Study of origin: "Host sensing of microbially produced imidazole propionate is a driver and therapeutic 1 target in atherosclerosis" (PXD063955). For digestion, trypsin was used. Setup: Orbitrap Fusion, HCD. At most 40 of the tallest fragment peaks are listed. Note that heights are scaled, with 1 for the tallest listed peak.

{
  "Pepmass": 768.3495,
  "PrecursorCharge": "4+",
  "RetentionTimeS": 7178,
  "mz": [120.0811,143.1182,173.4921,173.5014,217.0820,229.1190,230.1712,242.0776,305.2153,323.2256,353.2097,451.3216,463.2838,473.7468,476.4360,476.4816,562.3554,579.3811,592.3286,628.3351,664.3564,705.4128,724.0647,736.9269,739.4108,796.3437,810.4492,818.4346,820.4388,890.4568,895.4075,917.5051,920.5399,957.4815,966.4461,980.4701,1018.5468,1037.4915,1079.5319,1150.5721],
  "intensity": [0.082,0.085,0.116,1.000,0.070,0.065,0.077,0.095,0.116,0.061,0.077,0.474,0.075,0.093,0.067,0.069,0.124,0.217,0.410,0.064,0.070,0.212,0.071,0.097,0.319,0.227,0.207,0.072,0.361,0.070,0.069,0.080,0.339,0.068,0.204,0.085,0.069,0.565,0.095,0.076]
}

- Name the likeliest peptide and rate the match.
  (tmtpro)-GTELDC(cam)GIETDSGTDEEM(ox)AC(cam)QK(tmtpro) - 99%

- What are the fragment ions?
  217.0820  internal-TD
229.1190  internal-LD
305.2153  cleaved tag
451.3216  y1
463.2838  b2
562.3554  y2-17
579.3811  y2
592.3286  b3
705.4128  b4
739.4108  y3
810.4492  y4
820.4388  b5
957.4815  y5
980.4701  b6
1037.4915  b7
1150.5721  b8

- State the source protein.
  Caspase-3 (Casp3, P70677), residues 165 to 186.

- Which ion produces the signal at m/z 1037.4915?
  That's b7 at m/z 1037.4915, in other words the first 7 residues (GTELDCG), charge 1+.